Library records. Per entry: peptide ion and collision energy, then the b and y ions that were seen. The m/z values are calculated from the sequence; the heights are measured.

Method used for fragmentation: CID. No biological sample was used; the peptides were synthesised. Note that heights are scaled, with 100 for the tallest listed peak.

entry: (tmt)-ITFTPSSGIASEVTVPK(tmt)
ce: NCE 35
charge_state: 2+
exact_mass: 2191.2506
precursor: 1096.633
mass_to_charge: [343.2543,376.2757,444.3019,473.3285,572.3969,591.3704,673.4446,692.4180,750.9272,772.5130,801.4510,876.5028,901.5556,963.5349,988.5876,1020.5563,1059.6248,1133.6404,1172.7089,1204.6775,1229.7302,1291.7096,1316.7623,1403.7943,1420.7521,1500.8470,1519.8206,1601.8948,1620.8682,1719.9366,1748.9631,1850.0109]
ab: [5,6,7,100,9,15,12,43,2,8,3,5,4,7,7,10,11,14,1,12,4,4,3,3,11,28,12,5,17,33,2,6]
ann: ["b1+","y1+","b2+","y2+","y3+","b3+","y4+","b4+","y13++","y5+","y14++","b6+","y6+","b7+","y7+","b8+","y8+","b9+","y9+","b10+","y10+","b11+","y11+","y12+","b12+","y13+","b13+","y14+","b14+","b15+","y15+","y16+"]

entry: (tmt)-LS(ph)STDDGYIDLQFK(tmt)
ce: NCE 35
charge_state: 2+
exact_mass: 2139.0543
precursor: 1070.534
mass_to_charge: [343.2543,376.2757,510.2526,523.3442,578.3342,597.2847,606.8449,651.4027,664.3584,698.3323,721.8719,764.4868,772.3957,813.3593,815.9117,879.5137,899.4109,928.3862,985.4077,992.5978,1148.4711,1155.6611,1212.6826,1261.5551,1327.7096,1376.5820,1442.7365,1489.6661,1543.7842,1617.7246,1630.8162,1764.7931,1797.8146]
ab: [9,68,5,12,6,4,7,13,2,7,7,67,7,29,11,30,20,63,34,59,10,13,100,16,35,23,12,7,5,3,12,6,3]
ann: ["b1+","y1+","b2+","y2+","y7++","b3+","y8++","y3+","y9++","b4+","y10++","y4+","y11++","b5+","y12++","y5+","y13++","b6+","b7+","y6+","b8+","y7+","y8+","b9+","y9+","b10+","y10+","b11+","y11+","b12+","y12+","b13+","y13+"]

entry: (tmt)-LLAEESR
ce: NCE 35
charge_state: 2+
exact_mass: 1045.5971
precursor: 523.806
mass_to_charge: [175.1190,262.1510,343.2543,391.1936,456.3383,527.3754,591.2733,656.4180,704.3574,785.4606,872.4927]
ab: [9,85,15,20,16,5,16,34,17,100,10]
ann: ["y1+","y2+","b1+","y3+","b2+","b3+","y5+","b4+","y6+","b5+","b6+"]

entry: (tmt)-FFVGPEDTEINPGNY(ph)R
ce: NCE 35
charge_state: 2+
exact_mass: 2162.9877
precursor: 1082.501
mass_to_charge: [377.2386,418.1486,524.3070,532.1915,572.2452,589.2130,623.3754,680.3969,686.2657,742.8063,771.3170,777.4497,800.3087,820.8513,894.3854,906.4922,913.3928,1021.5192,1042.4353,1122.5669,1143.4830,1251.6095,1258.5100,1364.6936,1387.5526,1478.7365,1484.6053,1541.6268,1575.7892,1632.8107,1640.6952,1746.8536,1787.7637,1989.8833]
ab: [23,3,42,2,2,31,51,28,94,1,1,3,13,4,1,17,26,100,95,7,75,28,14,39,4,77,26,51,2,2,14,3,14,2]
ann: ["b1+","y2+","b2+","y3+","y9++","y4+","b3+","b4+","y5+","y12++","y13++","b5+","y6+","y14++","y15++","b6+","y7+","b7+","y8+","b8+","y9+","b9+","y10+","b10+","y11+","b11+","y12+","y13+","b12+","b13+","y14+","b14+","y15+","b15+"]

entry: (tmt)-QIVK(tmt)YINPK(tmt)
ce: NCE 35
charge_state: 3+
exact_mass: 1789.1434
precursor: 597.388
mass_to_charge: [188.6415,358.2288,376.2757,464.3232,471.3128,473.3285,545.8549,570.3813,587.3714,602.3969,610.8920,659.4184,660.4262,700.4555,707.9448,716.9683,863.5188,927.6392,1090.7025,1203.7865,1220.7767,1317.8295,1319.8451]
ab: [1,21,22,45,16,67,76,20,32,16,25,100,29,15,4,31,11,1,2,4,1,7,1]
ann: ["y1++","b1+","y1+","b4++","b2+","y2+","b5++","b3+","y3+","b6++","y6++","b7++","y7++","y4+","b8++","y8++","y5+","b4+","b5+","b6+","y6+","b7+","y7+"]

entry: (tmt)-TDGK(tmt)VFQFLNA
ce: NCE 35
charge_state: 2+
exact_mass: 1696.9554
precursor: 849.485
mass_to_charge: [331.2179,446.2448,480.2999,553.8342,617.8635,691.3976,739.3774,747.9397,804.9611,860.5242,959.5926,1106.6610,1234.7196,1252.7251,1367.7521,1381.7880,1494.8721]
ab: [2,26,4,9,40,69,2,72,100,3,6,6,5,23,2,2,1]
ann: ["b1+","b2+","b5++","b6++","b7++","b8++","y6+","b9++","b10++","b4+","b5+","b6+","b7+","y9+","y10+","b8+","b9+"]

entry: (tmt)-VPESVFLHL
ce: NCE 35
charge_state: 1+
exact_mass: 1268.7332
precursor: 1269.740
mass_to_charge: [529.3133,555.3340,642.3660,715.4138,741.4344,888.5028,941.5091,1001.5869,1138.6458]
ab: [2,7,10,6,23,57,77,100,81]
ann: ["y4+","b3+","b4+","y6+","b5+","b6+","y8+","b7+","b8+"]

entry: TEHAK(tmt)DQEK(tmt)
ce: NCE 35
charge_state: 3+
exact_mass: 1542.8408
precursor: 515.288
mass_to_charge: [231.0975,368.1565,376.2757,398.7294,439.1936,456.2429,505.3183,553.3345,584.7935,588.8531,633.3769,657.3825,748.4039]
ab: [1,5,7,15,100,22,22,24,9,26,16,13,10]
ann: ["b2+","b3+","y1+","b5++","b4+","b6++","y2+","y5++","b8++","y6++","y3+","y7++","y4+"]